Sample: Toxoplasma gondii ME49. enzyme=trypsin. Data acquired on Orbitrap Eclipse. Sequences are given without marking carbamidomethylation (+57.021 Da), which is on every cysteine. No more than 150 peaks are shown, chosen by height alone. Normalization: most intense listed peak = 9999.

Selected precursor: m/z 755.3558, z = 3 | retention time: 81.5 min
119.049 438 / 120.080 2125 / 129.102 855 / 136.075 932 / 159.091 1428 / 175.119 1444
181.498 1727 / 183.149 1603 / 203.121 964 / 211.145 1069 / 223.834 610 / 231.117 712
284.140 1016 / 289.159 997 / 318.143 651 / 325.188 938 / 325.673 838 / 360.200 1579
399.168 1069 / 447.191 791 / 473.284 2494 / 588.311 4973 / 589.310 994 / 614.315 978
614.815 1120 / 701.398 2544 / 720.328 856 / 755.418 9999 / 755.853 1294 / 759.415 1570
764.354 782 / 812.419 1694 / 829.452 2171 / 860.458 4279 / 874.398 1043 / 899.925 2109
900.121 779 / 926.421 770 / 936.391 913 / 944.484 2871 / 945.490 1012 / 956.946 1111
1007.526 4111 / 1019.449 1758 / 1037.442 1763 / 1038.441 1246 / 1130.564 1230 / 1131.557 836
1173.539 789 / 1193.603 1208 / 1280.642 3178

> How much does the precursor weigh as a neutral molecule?
Neutral mass: 2263.046 Da; formula: (m/z − 1.00728) × 3.

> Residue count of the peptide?
A total of 20 residues.

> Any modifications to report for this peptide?
Modifications to report: none.

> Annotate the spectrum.
588.311 y6 | 944.484 y9 | 701.398 y7 | 473.284 y5 | 829.452 y8 | 120.080 immonium F | 1037.442 b9 | 1019.449 b9-H2O | 812.419 y8-NH3 | 360.200 y4 | 175.119 y1 | 159.091 immonium W | 1038.441 b9 iso1 | 1130.564 y10 | 614.815 y11 2+ iso1 | 399.168 internal PWD | 284.140 internal PW | 945.490 y9 iso1 | 289.159 y3 | 589.310 y6 iso1 | 614.315 y11 2+ | 936.391 b8 | 720.328 b6 | 764.354 y14-NH3 2+

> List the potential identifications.
FDDDKVSETPWDQIDLAGGR
Match probability: 99%

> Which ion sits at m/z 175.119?
The identity of the m/z 175.119 peak is y1: the last residue (R), charge 1+.

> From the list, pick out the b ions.
b6, b8 and b9.

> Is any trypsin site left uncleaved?
Total missed: 1 (after K5).

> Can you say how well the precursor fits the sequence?
Compared with the calculated m/z (755.3537), the error amounts to +2.8 ppm.